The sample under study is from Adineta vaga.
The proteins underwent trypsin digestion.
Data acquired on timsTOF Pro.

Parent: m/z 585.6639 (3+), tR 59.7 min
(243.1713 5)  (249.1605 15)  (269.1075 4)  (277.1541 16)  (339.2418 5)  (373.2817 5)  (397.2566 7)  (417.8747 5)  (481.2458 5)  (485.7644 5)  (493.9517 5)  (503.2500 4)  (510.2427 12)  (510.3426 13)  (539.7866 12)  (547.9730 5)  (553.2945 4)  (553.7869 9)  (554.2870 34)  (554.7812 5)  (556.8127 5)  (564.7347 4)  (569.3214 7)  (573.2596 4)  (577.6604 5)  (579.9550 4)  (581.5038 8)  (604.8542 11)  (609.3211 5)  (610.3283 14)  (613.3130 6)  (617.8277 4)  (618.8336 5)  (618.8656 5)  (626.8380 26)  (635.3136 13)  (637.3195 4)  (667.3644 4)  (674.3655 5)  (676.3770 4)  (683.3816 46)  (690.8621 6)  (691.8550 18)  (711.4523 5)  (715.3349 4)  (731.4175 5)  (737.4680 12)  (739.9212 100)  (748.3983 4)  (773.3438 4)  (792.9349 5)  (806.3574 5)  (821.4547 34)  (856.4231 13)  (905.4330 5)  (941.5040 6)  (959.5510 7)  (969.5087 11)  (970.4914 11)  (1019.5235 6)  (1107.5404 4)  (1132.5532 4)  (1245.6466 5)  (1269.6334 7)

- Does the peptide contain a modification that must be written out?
  No, none.

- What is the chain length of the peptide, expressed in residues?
  Residues: 14.

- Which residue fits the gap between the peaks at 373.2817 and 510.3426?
  For a gap of 137.0609, the match is histidine (H), with residue mass 137.0589.

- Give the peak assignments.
  y3+ +LLK at 373.28; y4+ +H at 510.34; y6+ +NI at 737.47; y9++ +RDE at 569.32; y10++ +D at 626.84; y11++ +L at 683.38; y12++ +L at 739.92; y13++ +Y at 821.45; y13+++ at 547.97; b2+ +LY at 277.15; b9+ at 1132.55; b10+ +I at 1245.65; b11++ +H at 691.86; b12++ +L at 748.40; y2-NH3+ at 243.17; y10-H2O++ at 617.83; y11-H2O++ at 674.37; y12-NH3++ at 731.42; a2+ at 249.16

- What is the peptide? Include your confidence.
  {"LYLLDRDENIHLLK": "very high, 99%"}